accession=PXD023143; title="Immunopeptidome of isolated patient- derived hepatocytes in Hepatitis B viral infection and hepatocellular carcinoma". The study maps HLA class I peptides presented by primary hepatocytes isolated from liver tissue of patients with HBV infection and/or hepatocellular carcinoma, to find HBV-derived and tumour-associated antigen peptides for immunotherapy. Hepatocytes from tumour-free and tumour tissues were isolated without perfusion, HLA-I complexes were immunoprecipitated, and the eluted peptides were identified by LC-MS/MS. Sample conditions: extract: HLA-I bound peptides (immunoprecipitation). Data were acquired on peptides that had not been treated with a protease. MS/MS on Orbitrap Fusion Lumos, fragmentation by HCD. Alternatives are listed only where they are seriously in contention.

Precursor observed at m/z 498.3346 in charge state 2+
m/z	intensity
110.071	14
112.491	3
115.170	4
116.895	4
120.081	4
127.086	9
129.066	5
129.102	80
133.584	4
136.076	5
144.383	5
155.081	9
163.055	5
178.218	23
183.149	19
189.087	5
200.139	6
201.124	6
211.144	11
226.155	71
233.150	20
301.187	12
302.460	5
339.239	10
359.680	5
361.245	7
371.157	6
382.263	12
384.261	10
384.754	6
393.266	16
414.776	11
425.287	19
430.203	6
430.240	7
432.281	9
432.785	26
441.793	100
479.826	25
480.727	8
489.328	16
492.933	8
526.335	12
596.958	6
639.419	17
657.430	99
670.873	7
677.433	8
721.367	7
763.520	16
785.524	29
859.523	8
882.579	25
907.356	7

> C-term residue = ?
That is leucine or isoleucine (L/I).

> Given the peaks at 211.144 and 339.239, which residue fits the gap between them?
Gap of 128.095 observed, consistent with residue mass 128.095 for lysine (K).

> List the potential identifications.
{"LPKPKAKTL": 0.99}

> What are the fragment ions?
233.150 is y2, 361.245 is y3, 432.281 is y4, 657.430 is y6, 785.524 is y7, 393.266 is y7^2, 882.579 is y8, 441.793 is y8^2, 211.144 is b2, 339.239 is b3, 763.520 is b7, 382.263 is b7^2, 432.785 is b8^2, 639.419 is y6-18, 384.261 is y7-18^2, 384.754 is y7-17^2, 183.149 is a2, 489.328 is parent-18^2, 200.139 is int. KA, 226.155 is int. PK, 301.187 is int. AKT, 425.287 is int. KPKA, 526.335 is int. PKAKT

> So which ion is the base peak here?
The ion y8^2 accounts for m/z 441.793: the last 8 residues (PKPKAKTL), charge 2+.

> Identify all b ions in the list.
b2, b3, b7 and b8.